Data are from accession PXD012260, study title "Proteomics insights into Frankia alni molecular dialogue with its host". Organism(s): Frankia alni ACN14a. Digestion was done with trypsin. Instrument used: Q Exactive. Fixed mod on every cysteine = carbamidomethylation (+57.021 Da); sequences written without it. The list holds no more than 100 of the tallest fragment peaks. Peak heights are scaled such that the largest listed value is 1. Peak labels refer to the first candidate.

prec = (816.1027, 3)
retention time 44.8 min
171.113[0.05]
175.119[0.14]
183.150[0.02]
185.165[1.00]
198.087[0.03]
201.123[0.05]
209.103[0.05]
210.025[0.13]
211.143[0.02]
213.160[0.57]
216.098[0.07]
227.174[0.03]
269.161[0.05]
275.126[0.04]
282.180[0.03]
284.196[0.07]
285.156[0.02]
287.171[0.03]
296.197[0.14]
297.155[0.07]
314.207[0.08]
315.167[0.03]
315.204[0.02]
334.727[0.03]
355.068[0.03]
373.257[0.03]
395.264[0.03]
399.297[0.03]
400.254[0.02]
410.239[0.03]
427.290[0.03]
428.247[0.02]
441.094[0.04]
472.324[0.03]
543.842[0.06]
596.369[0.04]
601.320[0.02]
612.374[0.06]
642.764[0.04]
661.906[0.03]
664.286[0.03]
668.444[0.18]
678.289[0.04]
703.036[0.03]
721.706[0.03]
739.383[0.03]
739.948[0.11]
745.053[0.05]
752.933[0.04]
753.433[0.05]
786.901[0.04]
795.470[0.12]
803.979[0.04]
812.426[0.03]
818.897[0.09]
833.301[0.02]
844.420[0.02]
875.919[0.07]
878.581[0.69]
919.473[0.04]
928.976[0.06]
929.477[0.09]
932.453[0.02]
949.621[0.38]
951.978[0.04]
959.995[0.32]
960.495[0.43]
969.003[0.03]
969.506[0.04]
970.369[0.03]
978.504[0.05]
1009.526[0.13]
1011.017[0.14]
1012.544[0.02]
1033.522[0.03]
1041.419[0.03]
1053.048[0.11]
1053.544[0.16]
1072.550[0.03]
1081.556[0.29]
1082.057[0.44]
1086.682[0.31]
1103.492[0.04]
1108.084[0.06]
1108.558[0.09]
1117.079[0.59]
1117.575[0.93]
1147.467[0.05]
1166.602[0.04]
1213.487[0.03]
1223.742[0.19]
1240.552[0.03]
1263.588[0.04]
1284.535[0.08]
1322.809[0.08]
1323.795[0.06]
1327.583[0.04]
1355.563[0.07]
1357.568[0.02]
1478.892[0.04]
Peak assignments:
175.119  y(1)
1103.492  y(10)
1240.552  y(11)
1327.583  y(12)
664.286  y(12)^2
818.897  y(15)^2
875.919  y(16)^2
932.453  y(17)^2
201.123  b(2)
314.207  b(3)
427.290  b(4)
1263.588  y(12)-64
786.901  y(15)-64^2
951.978  y(18)-18^2
296.197  b(3)-18
399.297  a(4)
Call: LSLLVGINPIVSHGHTTSM(ox)SNPR (90%)
Modified residues: oxidation on M19
Explained intensity: 8%
Precursor neutral mass: 2445.286 Da